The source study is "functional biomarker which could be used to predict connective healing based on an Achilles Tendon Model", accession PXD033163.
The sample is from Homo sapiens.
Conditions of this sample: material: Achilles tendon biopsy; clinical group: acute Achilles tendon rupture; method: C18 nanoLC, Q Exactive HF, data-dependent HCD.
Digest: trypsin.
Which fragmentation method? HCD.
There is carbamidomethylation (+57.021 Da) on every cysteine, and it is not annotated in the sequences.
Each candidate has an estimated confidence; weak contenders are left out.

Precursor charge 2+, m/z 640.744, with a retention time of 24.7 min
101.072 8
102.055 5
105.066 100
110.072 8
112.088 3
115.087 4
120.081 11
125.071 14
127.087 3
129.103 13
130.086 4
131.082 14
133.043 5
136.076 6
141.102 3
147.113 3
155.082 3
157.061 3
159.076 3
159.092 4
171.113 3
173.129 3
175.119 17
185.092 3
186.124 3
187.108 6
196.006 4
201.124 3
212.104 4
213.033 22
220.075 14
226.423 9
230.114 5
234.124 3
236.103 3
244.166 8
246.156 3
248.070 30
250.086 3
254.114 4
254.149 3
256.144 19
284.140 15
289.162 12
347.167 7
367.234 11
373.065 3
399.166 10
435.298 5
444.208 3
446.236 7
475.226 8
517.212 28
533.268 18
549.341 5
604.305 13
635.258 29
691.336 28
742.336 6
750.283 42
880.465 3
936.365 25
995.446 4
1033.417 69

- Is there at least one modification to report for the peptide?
  Modifications to report: none.

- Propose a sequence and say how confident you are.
  SCPWDCGEGGR - almost certain, 99%

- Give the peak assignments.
  175.119 y1, 289.162 y3, 475.226 y5, 635.258 y6, 750.283 y7, 936.365 y8, 1033.417 y9, 517.212 y9++, 248.070 b2, 220.075 a2, 399.166 PWD internal, 102.055 Imm-E, 112.088 Imm-R-NH3, 133.043 Imm-C(cam), 159.092 Imm-W

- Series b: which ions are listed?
  b2.